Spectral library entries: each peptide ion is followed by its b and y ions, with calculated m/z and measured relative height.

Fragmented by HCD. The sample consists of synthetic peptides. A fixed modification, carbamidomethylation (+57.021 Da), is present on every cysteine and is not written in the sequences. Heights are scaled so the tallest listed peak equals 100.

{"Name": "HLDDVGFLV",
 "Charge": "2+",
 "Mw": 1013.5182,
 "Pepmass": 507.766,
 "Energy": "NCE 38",
 "masses": [118.0863,231.1703,251.1503,366.1772,481.2041,580.2725,637.2940,784.3624],
 "heights": [38.0,29.0,37.0,15.0,36.0,19.0,100.0,32.0],
 "ann": ["y1+","y2+","b2+","b3+","b4+","b5+","b6+","b7+"]}

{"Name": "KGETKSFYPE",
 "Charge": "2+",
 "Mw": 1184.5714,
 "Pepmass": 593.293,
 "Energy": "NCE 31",
 "masses": [186.1237,245.1132,315.1663,408.1765,416.2140,471.2400,519.7664,544.3090,778.4094,871.4196,941.4727,1057.4836],
 "heights": [2.0,100.0,2.0,5.0,1.0,3.0,8.0,4.0,4.0,1.0,38.0,4.0],
 "ann": ["b2+","y2+","b3+","y3+","b4+","b8++","b9++","b5+","b7+","y7+","b8+","y9+"]}

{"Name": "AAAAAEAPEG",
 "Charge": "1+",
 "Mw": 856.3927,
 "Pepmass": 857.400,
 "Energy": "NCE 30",
 "masses": [143.0815,205.0819,214.1186,285.1557,302.1347,356.1928,373.1718,485.2354,556.2725,573.2515,653.3253],
 "heights": [8.0,2.0,29.0,52.0,89.0,39.0,31.0,100.0,32.0,2.0,2.0],
 "ann": ["b2+","y2+","b3+","b4+","y3+","b5+","y4+","b6+","b7+","y6+","b8+"]}

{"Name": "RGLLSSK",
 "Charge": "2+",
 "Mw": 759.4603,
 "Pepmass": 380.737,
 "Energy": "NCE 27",
 "masses": [147.1128,234.1448,264.1686,321.1768,327.2139,434.2609,440.2980,527.3300,547.3450,604.3665,614.3621],
 "heights": [81.0,58.0,1.0,27.0,25.0,5.0,61.0,100.0,1.0,10.0,97.0],
 "ann": ["y1+","y2+","b5++","y3+","b3+","y4+","b4+","b5+","y5+","y6+","b6+"]}

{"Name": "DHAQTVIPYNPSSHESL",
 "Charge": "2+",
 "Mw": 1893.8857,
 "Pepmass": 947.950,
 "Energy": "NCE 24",
 "masses": [253.0931,324.1302,452.1888,485.2354,553.2365,652.3049,756.3522,765.3890,774.3655,838.8868,870.3952,882.4028,890.4366,1025.5051,1130.5112,1139.5480,1243.5953,1342.6637],
 "heights": [23.3,16.7,16.7,6.7,13.3,36.7,26.7,86.7,3.3,16.7,6.7,13.3,6.7,3.3,100.0,10.0,20.0,3.3],
 "ann": ["b2+","b3+","b4+","y4+","b5+","b6+","y7+","b7+","b14++","b15++","y8+","b16++","y16++","b9+","y10+","b10+","y11+","y12+"]}

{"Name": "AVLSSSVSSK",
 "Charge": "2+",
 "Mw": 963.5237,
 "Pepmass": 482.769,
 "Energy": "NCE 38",
 "masses": [147.1128,171.1128,234.1448,284.1969,321.1768,420.2453,507.2773,594.3093,681.3414,794.4254,893.4938],
 "heights": [17.0,84.0,30.0,6.0,100.0,23.0,23.0,47.0,97.0,62.0,1.0],
 "ann": ["y1+","b2+","y2+","b3+","y3+","y4+","y5+","y6+","y7+","y8+","y9+"]}

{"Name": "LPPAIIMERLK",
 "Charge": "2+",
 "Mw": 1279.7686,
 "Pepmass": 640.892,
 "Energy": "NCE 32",
 "masses": [147.1128,211.1441,308.1969,379.2340,416.2980,487.2968,492.3181,535.8232,545.3406,584.3495,676.3810,789.4651,902.5492,973.5863,1070.6390,1167.6918],
 "heights": [1.0,18.0,2.0,7.0,2.0,1.0,4.0,21.0,3.0,100.0,9.0,15.0,8.0,8.0,77.0,2.0],
 "ann": ["y1+","b2+","b3+","b4+","y3+","y8++","b5+","y9++","y4+","y10++","y5+","y6+","y7+","y8+","y9+","y10+"]}

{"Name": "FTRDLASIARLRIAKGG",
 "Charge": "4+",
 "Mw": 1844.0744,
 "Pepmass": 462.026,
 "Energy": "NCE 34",
 "masses": [133.0608,260.6294,261.1557,317.1714,352.2330,381.2437,404.9227,442.6174,467.6089,471.3038,520.2514,527.8458,528.9826,532.9934,566.6760,571.3618,571.6809,590.6881,606.8804,633.3355,663.4224,704.3726,720.9359,791.4046],
 "heights": [11.6,14.0,4.7,2.3,4.7,4.7,4.7,7.0,4.7,9.3,25.6,11.6,7.0,11.6,100.0,60.4,30.2,4.7,39.5,18.6,7.0,7.0,9.3,4.7],
 "ann": ["y2+","b4++","y3+","b5++","y10+++","y11+++","y12+++","y13+++","b12+++","y9++","b4+","y10++","b14+++","y15+++","y16+++","y11++","b15+++","b16+++","y12++","b5+","y13++","b6+","y14++","b7+"]}

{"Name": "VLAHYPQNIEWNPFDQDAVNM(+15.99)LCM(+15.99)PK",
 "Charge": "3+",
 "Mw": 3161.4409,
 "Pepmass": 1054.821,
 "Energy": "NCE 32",
 "masses": [147.1128,213.1598,244.1656,391.2010,421.2558,462.2403,463.2007,518.7823,551.2316,583.3036,584.3191,664.3157,676.3433,681.3719,733.3647,781.8912,809.4304,811.3511,849.3702,923.4734,925.3940,1024.4624,1034.4816,1036.5575,1095.4995,1165.6000,1210.5265,1338.5851,1351.6793,1453.6119,1465.7223,1600.6804,1697.7332],
 "heights": [11.0,6.0,56.0,34.0,32.0,18.0,3.0,10.0,37.0,12.0,100.0,25.0,8.0,4.0,8.0,3.0,15.0,13.0,19.0,38.0,51.0,19.0,2.0,34.0,21.0,63.0,16.0,9.0,18.0,9.0,44.0,4.0,8.0],
 "ann": ["y1+","b2+","y2+","y3+","b4+","b8++","y7++","b9++","y4+","b10++","b5+","y5+","b11++","b6+","b12++","b13++","b7+","y6+","y14++","b8+","y7+","y8+","b17++","b9+","y9+","b10+","y10+","y11+","b11+","y12+","b12+","y13+","y14+"]}

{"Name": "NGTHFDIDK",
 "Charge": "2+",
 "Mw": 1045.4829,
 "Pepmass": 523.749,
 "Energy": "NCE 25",
 "masses": [147.1128,172.0717,262.1397,273.1194,375.2238,387.6927,410.1783,438.2165,450.6960,466.7273,490.2508,557.2466,637.3192,672.2736,774.3781,785.3577,875.4258,900.3846,932.4472],
 "heights": [81.9,23.4,50.0,27.7,78.7,45.8,29.8,67.0,4.3,93.6,22.3,17.0,68.1,74.5,100.0,30.9,21.3,83.0,8.5],
 "ann": ["y1+","b2+","y2+","b3+","y3+","y6++","b4+","y7++","b8++","y8++","y4+","b5+","y5+","b6+","y6+","b7+","y7+","b8+","y8+"]}

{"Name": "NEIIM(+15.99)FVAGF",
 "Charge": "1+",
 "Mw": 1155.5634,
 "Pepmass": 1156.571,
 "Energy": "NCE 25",
 "masses": [244.0928,294.1448,357.1768,393.2133,470.2609,540.2817,617.2963,687.3171,764.3647,800.4011,863.4332,913.4852,934.4703,991.4918],
 "heights": [19.0,4.0,57.0,4.0,46.0,11.0,77.0,37.0,100.0,18.0,99.0,2.0,49.0,19.0],
 "ann": ["b2+","y3+","b3+","y4+","b4+","y5+","b5+","y6+","b6+","y7+","b7+","y8+","b8+","b9+"]}

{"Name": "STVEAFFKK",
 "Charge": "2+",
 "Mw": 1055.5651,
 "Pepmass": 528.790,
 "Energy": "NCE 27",
 "masses": [147.1128,189.0870,275.2078,288.1554,385.2158,417.1980,422.2762,434.7500,485.2738,488.2351,569.3446,635.3035,640.3817,769.4243,782.3719,868.4927,910.4669,969.5404],
 "heights": [12.0,40.0,9.0,7.0,3.0,6.0,9.0,54.0,23.0,3.0,18.0,3.0,44.0,100.0,2.0,84.0,2.0,2.0],
 "ann": ["y1+","b2+","y2+","b3+","y6++","b4+","y3+","y7++","y8++","b5+","y4+","b6+","y5+","y6+","b7+","y7+","b8+","y8+"]}

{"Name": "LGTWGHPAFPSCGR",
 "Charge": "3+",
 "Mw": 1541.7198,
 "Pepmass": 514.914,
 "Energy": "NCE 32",
 "masses": [171.1128,175.1190,232.1404,272.1605,288.6316,362.1658,392.1711,446.2107,479.2031,514.7402,515.2612,543.2509,576.2559,636.2905,652.3202,686.8144,715.3251,723.3243,794.3614,820.4100,891.4141,967.4785,1028.4730,1085.4945],
 "heights": [15.0,3.0,2.0,4.0,22.0,5.0,4.0,13.0,14.0,9.0,14.0,8.0,68.0,15.0,2.0,13.0,45.0,24.0,12.0,2.0,100.0,2.0,3.0,4.0],
 "ann": ["b2+","y1+","y2+","b3+","y5++","y6++","y3+","y8++","y4+","y9++","b5+","y10++","y5+","y11++","b6+","y12++","y13++","y6+","y7+","b8+","y8+","b9+","y9+","y10+"]}

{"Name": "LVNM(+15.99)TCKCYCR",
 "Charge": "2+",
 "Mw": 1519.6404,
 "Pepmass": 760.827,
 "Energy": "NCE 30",
 "masses": [175.1190,213.1598,327.2027,335.1496,474.2381,498.2129,524.2121,597.7298,654.7512,658.2436,704.2855,786.3386,946.3692,1047.4169,1308.4952],
 "heights": [4.8,14.5,17.7,6.5,3.2,9.7,3.2,21.0,100.0,24.2,24.2,16.1,29.0,35.5,19.4],
 "ann": ["y1+","b2+","b3+","y2+","b4+","y3+","y7++","y8++","y9++","y4+","y10++","y5+","y6+","y7+","y9+"]}